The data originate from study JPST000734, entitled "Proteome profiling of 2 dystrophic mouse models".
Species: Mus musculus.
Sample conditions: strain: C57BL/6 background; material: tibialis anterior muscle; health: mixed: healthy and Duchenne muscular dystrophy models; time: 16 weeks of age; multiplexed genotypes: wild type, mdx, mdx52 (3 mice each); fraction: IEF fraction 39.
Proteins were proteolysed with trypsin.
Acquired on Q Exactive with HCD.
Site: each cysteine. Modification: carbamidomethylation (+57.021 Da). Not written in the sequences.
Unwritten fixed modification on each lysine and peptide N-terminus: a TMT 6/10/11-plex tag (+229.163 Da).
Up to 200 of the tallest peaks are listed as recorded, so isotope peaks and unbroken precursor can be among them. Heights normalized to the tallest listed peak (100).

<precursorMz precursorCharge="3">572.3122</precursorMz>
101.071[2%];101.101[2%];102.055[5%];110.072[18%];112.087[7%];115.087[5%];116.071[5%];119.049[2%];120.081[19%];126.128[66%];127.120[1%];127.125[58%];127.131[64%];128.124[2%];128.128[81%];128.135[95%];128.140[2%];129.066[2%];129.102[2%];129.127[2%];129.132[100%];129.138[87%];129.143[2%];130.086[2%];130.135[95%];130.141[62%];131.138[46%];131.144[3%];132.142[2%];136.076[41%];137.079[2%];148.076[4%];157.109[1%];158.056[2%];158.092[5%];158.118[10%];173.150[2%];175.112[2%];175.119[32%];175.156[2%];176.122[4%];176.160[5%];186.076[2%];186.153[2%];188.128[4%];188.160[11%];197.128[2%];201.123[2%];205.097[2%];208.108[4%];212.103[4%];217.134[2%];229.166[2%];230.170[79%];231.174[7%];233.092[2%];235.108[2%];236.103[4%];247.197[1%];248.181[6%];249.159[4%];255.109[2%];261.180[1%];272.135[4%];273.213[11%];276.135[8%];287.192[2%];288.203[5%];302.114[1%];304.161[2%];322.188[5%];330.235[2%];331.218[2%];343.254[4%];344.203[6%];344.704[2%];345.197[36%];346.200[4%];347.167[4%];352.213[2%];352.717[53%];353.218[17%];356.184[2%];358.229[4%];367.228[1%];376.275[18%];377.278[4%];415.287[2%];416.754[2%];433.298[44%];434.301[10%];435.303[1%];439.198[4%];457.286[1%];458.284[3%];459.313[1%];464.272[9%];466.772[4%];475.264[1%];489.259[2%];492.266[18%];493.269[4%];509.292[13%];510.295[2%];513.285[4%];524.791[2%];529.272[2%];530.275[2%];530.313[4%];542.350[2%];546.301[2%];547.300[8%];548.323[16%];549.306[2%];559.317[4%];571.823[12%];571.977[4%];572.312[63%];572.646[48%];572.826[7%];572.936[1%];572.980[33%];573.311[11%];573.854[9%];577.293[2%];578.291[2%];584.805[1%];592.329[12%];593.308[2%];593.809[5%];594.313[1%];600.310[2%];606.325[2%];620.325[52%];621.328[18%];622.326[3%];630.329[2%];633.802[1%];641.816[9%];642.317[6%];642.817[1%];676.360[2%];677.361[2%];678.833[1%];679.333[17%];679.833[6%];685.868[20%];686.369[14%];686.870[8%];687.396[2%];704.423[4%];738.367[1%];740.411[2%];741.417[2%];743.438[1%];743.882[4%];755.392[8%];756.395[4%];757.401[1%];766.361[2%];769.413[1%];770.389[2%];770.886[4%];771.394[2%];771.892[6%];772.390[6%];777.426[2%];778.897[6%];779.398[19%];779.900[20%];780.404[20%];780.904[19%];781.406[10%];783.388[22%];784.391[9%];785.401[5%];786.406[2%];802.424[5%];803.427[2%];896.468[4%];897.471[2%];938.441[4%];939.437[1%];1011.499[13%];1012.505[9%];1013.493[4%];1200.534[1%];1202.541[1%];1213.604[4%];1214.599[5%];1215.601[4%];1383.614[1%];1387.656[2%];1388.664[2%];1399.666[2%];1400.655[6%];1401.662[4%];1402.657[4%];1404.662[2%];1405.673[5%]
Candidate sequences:
  DFQYIDRDGK (prob. 99%)
Modifications: only the fixed ones
Molecular formula: C71[13C]8H121N17[15N]2O23
Monoisotopic mass: 1713.9092 Da
Matched intensity: 75%
Bond coverage: 9 of 9
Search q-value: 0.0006
Precursor neutral mass: 1713.915 Da
Stretches of unproven order: none
Fragment annotation:
| m/z | ion |
|---|---|
| 101.071 | immonium Q |
| 112.087 | immonium R-NH3 |
| 120.081 | immonium F |
| 126.128 | tag reporter |
| 127.120 | tag reporter |
| 127.125 | tag reporter |
| 127.131 | tag reporter |
| 128.124 | tag reporter |
| 128.128 | tag reporter |
| 128.135 | tag reporter |
| 128.140 | tag reporter |
| 129.127 | tag reporter |
| 129.132 | tag reporter |
| 129.138 | tag reporter |
| 129.143 | tag reporter |
| 130.135 | tag reporter |
| 130.141 | tag reporter |
| 131.138 | tag reporter |
| 131.144 | tag reporter |
| 132.142 | tag reporter 13C |
| 136.076 | immonium Y |
| 137.079 | immonium Y 13C |
| 230.170 | whole tag |
| 231.174 | whole tag 13C |
| 272.135 | int(DR) |
| 276.135 | int(FQ) |
| 344.203 | y4-NH3^2+ |
| 344.704 | y4-NH3^2+ 13C |
| 345.197 | b1 |
| 346.200 | b1 13C |
| 352.717 | y4^2+ |
| 353.218 | y4^2+ 13C |
| 376.275 | y1 |
| 377.278 | y1 13C |
| 415.287 | y2-H2O |
| 433.298 | y2 |
| 434.301 | y2 13C |
| 435.303 | y2 13C2 |
| 439.198 | int(FQY) |
| 464.272 | a2 |
| 466.772 | y6^2+ |
| 492.266 | b2 |
| 493.269 | b2 13C |
| 530.313 | y3-H2O |
| 548.323 | y3 |
| 572.312 | prec^3+ |
| 572.646 | prec^3+ 13C |
| 572.980 | prec^3+ 13C2 |
| 573.311 | prec^3+ 13C3 |
| 592.329 | a3 |
| 620.325 | b3 |
| 621.328 | b3 13C |
| 622.326 | b3 13C2 |
| 641.816 | b8^2+ |
| 642.317 | b8^2+ 13C |
| 642.817 | b8^2+ 13C2 |
| 685.868 | y9^2+ |
| 686.369 | y9^2+ 13C |
| 686.870 | y9^2+ 13C2 |
| 687.396 | y4-NH3 |
| 704.423 | y4 |
| 755.392 | a4 |
| 756.395 | a4 13C |
| 757.401 | a4 13C2 |
| 766.361 | b4-NH3 |
| 783.388 | b4 |
| 784.391 | b4 13C |
| 785.401 | b4 13C2 |
| 786.406 | b4 13C3 |
| 802.424 | y5-NH3 |
| 803.427 | y5-NH3 13C |
| 896.468 | b5 |
| 897.471 | b5 13C |
| 1011.499 | b6 |
| 1012.505 | b6 13C |